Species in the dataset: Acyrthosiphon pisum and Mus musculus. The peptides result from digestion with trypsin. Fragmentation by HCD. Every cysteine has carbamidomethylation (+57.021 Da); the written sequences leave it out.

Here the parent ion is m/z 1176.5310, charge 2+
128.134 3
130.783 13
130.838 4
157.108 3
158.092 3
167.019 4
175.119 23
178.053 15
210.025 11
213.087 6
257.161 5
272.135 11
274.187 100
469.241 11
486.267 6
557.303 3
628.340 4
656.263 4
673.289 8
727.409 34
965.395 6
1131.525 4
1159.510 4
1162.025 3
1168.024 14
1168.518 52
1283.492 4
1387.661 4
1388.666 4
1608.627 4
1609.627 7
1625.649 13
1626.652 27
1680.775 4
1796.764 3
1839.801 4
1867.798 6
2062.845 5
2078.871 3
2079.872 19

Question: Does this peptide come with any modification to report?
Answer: No reportable modification.

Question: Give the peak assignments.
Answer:
157.11 → y1-18
158.09 → y1-17
175.12 → y1
213.09 → int PD
257.16 → y2-17
272.14 → b2
274.19 → y2
469.24 → y4-17
486.27 → y4
557.30 → y5
628.34 → y6
656.26 → b6-17
673.29 → b6
727.41 → y7
965.40 → b8
1168.02 → precursor-17^2+
1283.49 → b11
1387.66 → y13
1388.67 → y13 iso1
1608.63 → b14-17
1609.63 → b14-17 iso1
1625.65 → b14
2078.87 → b19

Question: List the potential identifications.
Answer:
- RDQSGEYECSALNDVAAPDVR: 99%